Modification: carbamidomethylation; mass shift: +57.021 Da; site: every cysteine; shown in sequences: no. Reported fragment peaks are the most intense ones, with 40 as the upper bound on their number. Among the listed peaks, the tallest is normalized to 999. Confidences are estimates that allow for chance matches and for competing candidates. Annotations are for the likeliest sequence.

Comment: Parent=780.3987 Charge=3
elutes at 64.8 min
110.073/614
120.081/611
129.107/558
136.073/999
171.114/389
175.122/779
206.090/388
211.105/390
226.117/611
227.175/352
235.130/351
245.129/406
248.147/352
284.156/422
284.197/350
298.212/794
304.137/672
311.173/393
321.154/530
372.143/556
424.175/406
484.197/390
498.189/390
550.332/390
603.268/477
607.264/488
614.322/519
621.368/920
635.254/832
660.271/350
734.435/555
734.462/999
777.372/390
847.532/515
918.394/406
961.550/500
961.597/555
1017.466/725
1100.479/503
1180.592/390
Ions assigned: 175.122 -> y1 | 550.332 -> y4 | 621.368 -> y5 | 734.462 -> y6 | 847.532 -> y7 | 961.597 -> y8 | 498.189 -> b5 | 635.254 -> b6 | 424.175 -> b8 2+ | 321.154 -> y2-NH3 | 1100.479 -> b11-H2O | 607.264 -> a6 | 284.197 -> internal ALV | 298.212 -> internal ILA | 110.073 -> H immonium | 136.073 -> Y immonium
ID: TSGHDHPDVATM[Oxidation]LNILALVYR (high, 90%)
Elemental formula: C102H163N29O32S | Precursor mass error: +0.1 ppm | Share of listed intensity explained: 47% | Neutral mass: 2338.174 Da | Stretches of unproven order: T1-D5, P7-D8, V9-L13, L18-Y20

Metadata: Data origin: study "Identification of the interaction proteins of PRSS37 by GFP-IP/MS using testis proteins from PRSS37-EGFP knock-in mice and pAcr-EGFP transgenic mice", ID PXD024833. The sample was obtained from Mus musculus. Experimental condition: material: testis; genotype: PRSS37-EGFP knock-in heterozygous; extract: anti-GFP immunoprecipitation. Enzyme: trypsin. The experiment used TripleTOF 5600 as its mass spectrometer.